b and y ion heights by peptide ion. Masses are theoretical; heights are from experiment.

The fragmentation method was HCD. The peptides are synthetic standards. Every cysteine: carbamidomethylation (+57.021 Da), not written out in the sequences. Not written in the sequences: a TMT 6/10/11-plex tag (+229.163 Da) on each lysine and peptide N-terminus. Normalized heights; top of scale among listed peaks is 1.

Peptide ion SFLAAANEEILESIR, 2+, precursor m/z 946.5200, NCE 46
  317.202 [1.00] "b1"
  464.271 [0.81] "b2"
  648.392 [0.77] "b4"
  175.119 [0.69] "y1"
  577.355 [0.68] "b3"
  719.429 [0.55] "b5"
  375.235 [0.33] "y3"
  790.466 [0.28] "b6"
  730.446 [0.17] "y6"
  904.509 [0.15] "b7"
  859.488 [0.13] "y7"
  288.203 [0.12] "y2"
  1162.594 [0.12] "b9"
  1033.552 [0.10] "b8"
  504.278 [0.08] "y4"
  617.362 [0.08] "y5"
  1315.685 [0.06] "y12"
  1173.611 [0.04] "y10"
  1244.648 [0.04] "y11"
  988.531 [0.03] "y8"
  1428.769 [0.03] "y13"
  1575.838 [0.02] "y14"
  1102.574 [0.01] "y9"

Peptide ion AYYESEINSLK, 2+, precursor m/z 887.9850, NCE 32
  376.276 [1.00] "y1"
  301.207 [0.89] "b1"
  464.271 [0.74] "b2"
  972.451 [0.59] "b6"
  690.435 [0.58] "y4"
  756.377 [0.58] "b4"
  1019.593 [0.42] "y7"
  627.334 [0.41] "b3"
  576.392 [0.38] "y3"
  803.519 [0.38] "y5"
  489.360 [0.30] "y2"
  1085.535 [0.30] "b7"
  1311.699 [0.27] "y9"
  1148.636 [0.25] "y8"
  843.409 [0.23] "b5"
  1474.763 [0.23] "y10"
  1199.578 [0.20] "b8"
  1286.610 [0.17] "b9"
  932.561 [0.16] "y6"
  1399.694 [0.10] "b10"

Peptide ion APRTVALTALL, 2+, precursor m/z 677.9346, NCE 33
  612.387 [1.00] "b10++"
  555.845 [0.88] "b9++"
  520.327 [0.21] "b8++"
  1110.683 [0.14] "b9"
  245.186 [0.13] "y2"
  301.207 [0.07] "b1"
  469.803 [0.07] "b7++"
  1054.662 [0.05] "y10"
  938.598 [0.04] "b7"
  1039.646 [0.04] "b8"
  132.102 [0.02] "y1"
  413.261 [0.02] "b6++"
  377.742 [0.01] "b5++"
  825.514 [0.01] "b6"
  1223.767 [0.01] "b10"

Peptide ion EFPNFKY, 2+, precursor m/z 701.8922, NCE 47
  359.213 [1.00] "b1"
  506.281 [0.30] "b2"
  539.339 [0.15] "y2"
  686.407 [0.11] "y3"
  717.377 [0.11] "b4"
  897.503 [0.11] "y5"
  800.450 [0.06] "y4"
  603.334 [0.04] "b3"
  864.445 [0.02] "b5"

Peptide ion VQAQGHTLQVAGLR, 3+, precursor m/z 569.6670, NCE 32
  713.414 [1.00] "b5"
  857.520 [0.96] "y8"
  756.473 [0.90] "y7"
  643.389 [0.85] "y6"
  476.264 [0.79] "b7++"
  425.740 [0.64] "b6++"
  656.393 [0.50] "b4"
  515.330 [0.47] "y5"
  416.262 [0.37] "y4"
  596.835 [0.34] "b9++"
  457.297 [0.29] "b2"
  528.334 [0.29] "b3"
  175.119 [0.27] "y1"
  532.806 [0.17] "b8++"
  497.793 [0.16] "y9++"
  329.239 [0.15] "b1"
  345.224 [0.13] "y3"
  646.370 [0.11] "b10++"
  1051.601 [0.11] "y10"
  681.888 [0.08] "b11++"
  766.941 [0.08] "b13++"
  850.473 [0.07] "b6"
  526.304 [0.06] "y10++"
  710.399 [0.06] "b12++"
  994.579 [0.06] "y9"
  625.852 [0.03] "y12++"
  689.881 [0.03] "y13++"
  288.203 [0.02] "y2"
  951.521 [0.02] "b7"
  1179.659 [0.02] "y11"
  590.333 [0.01] "y11++"
  1250.696 [0.01] "y12"

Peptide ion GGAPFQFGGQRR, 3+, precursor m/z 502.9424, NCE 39
  415.250 [1.00] "b3"
  175.119 [0.23] "y1"
  659.371 [0.18] "b5"
  546.789 [0.08] "y9++"
  344.213 [0.07] "b2"
  573.322 [0.06] "y5"
  360.699 [0.05] "y6++"
  666.854 [0.05] "b11++"
  787.430 [0.05] "b6"
  512.303 [0.04] "b4"
  720.390 [0.04] "y6"
  424.728 [0.03] "y7++"
  287.164 [0.02] "y5++"
  610.818 [0.02] "y11++"
  258.654 [0.01] "y4++"
  516.300 [0.01] "y4"

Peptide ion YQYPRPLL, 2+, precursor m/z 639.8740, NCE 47
  521.292 [1.00] "b2"
  393.234 [0.50] "b1"
  684.355 [0.38] "b3"
  342.239 [0.35] "y3"
  595.393 [0.15] "y5"
  245.186 [0.14] "y2"
  469.258 [0.08] "b5++"
  781.408 [0.05] "b4"
  886.515 [0.05] "y7"
  758.456 [0.04] "y6"
  132.102 [0.02] "y1"
  498.340 [0.02] "y4"
  517.785 [0.02] "b6++"
  937.509 [0.01] "b5"

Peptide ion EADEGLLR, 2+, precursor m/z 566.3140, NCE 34
  731.341 [1.00] "b5"
  175.119 [0.94] "y1"
  587.351 [0.78] "y5"
  545.277 [0.74] "b3"
  458.309 [0.42] "y4"
  844.425 [0.38] "b6"
  674.319 [0.26] "b4"
  359.213 [0.25] "b1"
  773.415 [0.21] "y7"
  430.250 [0.14] "b2"
  288.203 [0.07] "y2"
  702.378 [0.06] "y6"
  401.287 [0.02] "y3"

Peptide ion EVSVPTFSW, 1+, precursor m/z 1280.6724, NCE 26
  644.382 [1.00] "b4"
  545.313 [0.27] "b3"
  637.298 [0.15] "y5"
  458.281 [0.14] "b2"
  359.213 [0.07] "b1"
  842.482 [0.05] "b6"
  989.551 [0.05] "b7"
  1076.583 [0.03] "b8"
  439.198 [0.02] "y3"
  741.434 [0.02] "b5"
  736.366 [0.01] "y6"

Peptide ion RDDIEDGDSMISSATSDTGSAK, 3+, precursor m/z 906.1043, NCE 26
  573.267 [1.00] "b8++"
  738.846 [0.98] "b11++"
  487.243 [0.93] "b6++"
  894.473 [0.87] "y7"
  1012.949 [0.78] "b17++"
  692.414 [0.70] "y5"
  591.366 [0.65] "y4"
  995.521 [0.63] "y8"
  1240.622 [0.57] "y11"
  682.304 [0.52] "b10++"
  861.396 [0.52] "b14++"
  807.441 [0.48] "y6"
  376.276 [0.46] "y1"
  782.362 [0.46] "b12++"
  911.920 [0.41] "b15++"
  825.878 [0.30] "b13++"
  1063.473 [0.30] "b18++"
  447.313 [0.28] "y2"
  955.436 [0.26] "b16++"
  973.479 [0.24] "b6"
  1066.558 [0.24] "y9"
  534.345 [0.20] "y3"
  616.783 [0.20] "b9++"
  1153.590 [0.20] "y10"
  616.325 [0.15] "b3"
  308.666 [0.13] "b3++"
  429.730 [0.13] "b5++"
  858.452 [0.11] "b5"
  1571.778 [0.11] "y14"
  501.298 [0.09] "b2"
  1135.500 [0.09] "b20++"
  1145.527 [0.09] "b8"
  1476.684 [0.09] "b11"
  620.815 [0.07] "y11++"
  386.271 [0.04] "b1"
  498.264 [0.04] "y8++"